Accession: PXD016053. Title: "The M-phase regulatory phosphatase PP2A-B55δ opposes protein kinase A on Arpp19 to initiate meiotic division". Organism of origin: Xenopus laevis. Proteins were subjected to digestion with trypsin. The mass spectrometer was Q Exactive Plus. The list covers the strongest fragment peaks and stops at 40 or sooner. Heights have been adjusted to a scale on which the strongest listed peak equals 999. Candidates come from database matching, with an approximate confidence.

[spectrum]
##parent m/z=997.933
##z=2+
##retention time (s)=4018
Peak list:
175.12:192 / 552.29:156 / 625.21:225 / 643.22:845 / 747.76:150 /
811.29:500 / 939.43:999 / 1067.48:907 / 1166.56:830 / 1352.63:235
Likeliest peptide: [Gln->pyro-Glu]-QEEGDTWVQGTNDFMVR (very likely, 90%)
Share of listed intensity explained: 97%
Backbone bonds with an ion: 6 of 16
Matched peaks: 175.12 -> y1 | 552.29 -> y4 | 625.21 -> b6-H2O | 643.22 -> b6 | 811.29 -> b7-H2O | 939.43 -> y8 | 1067.48 -> y9 | 1166.56 -> y10 | 1352.63 -> y11